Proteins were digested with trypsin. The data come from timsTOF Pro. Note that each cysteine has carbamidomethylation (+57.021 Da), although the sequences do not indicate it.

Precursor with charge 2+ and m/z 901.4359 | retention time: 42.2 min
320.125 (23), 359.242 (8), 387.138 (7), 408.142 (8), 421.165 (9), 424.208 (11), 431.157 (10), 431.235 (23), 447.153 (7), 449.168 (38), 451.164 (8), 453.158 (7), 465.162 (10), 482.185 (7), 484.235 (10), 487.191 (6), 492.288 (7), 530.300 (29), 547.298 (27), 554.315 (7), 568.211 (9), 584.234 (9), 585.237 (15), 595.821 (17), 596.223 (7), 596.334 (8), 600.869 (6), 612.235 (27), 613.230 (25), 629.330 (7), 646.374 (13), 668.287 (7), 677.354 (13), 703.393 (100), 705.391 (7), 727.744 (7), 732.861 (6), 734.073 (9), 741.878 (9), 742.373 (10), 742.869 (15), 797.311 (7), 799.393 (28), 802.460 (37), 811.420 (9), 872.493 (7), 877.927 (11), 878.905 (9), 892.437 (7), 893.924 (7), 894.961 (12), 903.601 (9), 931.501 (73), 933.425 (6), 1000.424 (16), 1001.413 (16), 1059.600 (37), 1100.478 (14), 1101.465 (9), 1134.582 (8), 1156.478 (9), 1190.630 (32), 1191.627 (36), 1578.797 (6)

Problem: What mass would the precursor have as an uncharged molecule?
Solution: Neutral mass: 1800.857 Da; formula: (m/z − 1.00728) × 2.

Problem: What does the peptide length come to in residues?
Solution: The peptide is 16 residues long.

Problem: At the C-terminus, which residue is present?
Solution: Arginine, written R.

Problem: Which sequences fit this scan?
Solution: GFDEYMKEVGVGMALR (firm)

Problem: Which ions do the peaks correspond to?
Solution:
- b3, 320.125
- y3, 359.242
- int. DEY, 408.142
- b4-H2O, 431.157
- b4, 449.168
- y10++, 530.300
- y5, 547.298
- a5, 584.234
- y11++, 595.821
- b5, 612.235
- y6, 646.374
- y12++, 677.354
- y7, 703.393
- y13-H2O++, 732.861
- y13++, 741.878
- y14++, 799.393
- y8, 802.460
- prec-H2O++, 892.437
- y9, 931.501
- b8, 1000.424
- y10, 1059.600
- b10, 1156.478
- y11, 1190.630
- y11 isotope, 1191.627